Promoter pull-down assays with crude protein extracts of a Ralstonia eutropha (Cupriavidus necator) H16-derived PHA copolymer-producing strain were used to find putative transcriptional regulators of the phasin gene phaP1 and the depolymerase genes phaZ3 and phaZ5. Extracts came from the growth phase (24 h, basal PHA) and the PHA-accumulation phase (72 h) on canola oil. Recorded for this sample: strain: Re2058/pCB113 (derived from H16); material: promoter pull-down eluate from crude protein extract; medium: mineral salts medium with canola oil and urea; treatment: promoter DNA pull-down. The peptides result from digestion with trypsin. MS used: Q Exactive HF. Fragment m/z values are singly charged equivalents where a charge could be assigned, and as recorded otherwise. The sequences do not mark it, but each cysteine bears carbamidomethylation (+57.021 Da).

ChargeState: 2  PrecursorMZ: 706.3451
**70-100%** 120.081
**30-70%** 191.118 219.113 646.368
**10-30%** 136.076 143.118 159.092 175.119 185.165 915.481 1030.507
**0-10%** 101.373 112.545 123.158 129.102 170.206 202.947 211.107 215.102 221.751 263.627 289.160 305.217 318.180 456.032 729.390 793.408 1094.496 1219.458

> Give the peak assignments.
y(1) +R 175.119
y(2) +N 289.160
y(5) +PFL 646.368
y(6) +M[Oxidation] 793.408
y(8) +DW 1094.496
b(2) +FA 219.113
b(3) +V 318.180
y(7)-CH4SO 915.481
y(8)-CH4SO 1030.507
a(2) 191.118
int. VD 215.102
imm. F 120.081
imm. W 159.092

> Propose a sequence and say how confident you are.
FAVDWM[Oxidation]PFLNR 0.99

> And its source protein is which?
2-oxoglutarate dehydrogenase E1 component (odhA, Q59106), residues 535 to 545.

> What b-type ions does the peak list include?
b2 and b3.

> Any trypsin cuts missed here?
No, none.

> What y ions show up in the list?
y1, y2, y5, y6 and y8.